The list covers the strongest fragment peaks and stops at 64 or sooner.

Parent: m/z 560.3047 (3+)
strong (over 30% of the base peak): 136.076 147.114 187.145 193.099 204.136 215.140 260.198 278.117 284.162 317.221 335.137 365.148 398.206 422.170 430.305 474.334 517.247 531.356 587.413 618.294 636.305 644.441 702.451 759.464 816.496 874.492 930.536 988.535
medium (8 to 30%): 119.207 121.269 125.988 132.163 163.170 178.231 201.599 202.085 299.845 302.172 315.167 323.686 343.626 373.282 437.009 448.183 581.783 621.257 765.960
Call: (+57.02)-YNSLTINNDITLLK
Posterior probability: 75%
Close rivals: none
Peak identities: 193.10 a1+ | 618.29 b5-H2O+ | 474.33 y4+ | 422.17 b3+ | 136.08 imm. Y | 335.14 b2+ | 930.54 y8+ | 147.11 y1+ | 636.31 b5+ | 284.16 int(SLT-H2O) | 215.14 int(LT) | 517.25 b4-H2O+ | 816.50 y7+ | 187.15 y3++ | 702.45 y6+ | 260.20 y2+ | 587.41 y5+ | 315.17 int(NSL) | 373.28 y3+ | 202.09 int(NS) | 302.17 int(SLT)

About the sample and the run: Peptides were generated by digestion with trypsin. Fragmented by HCD.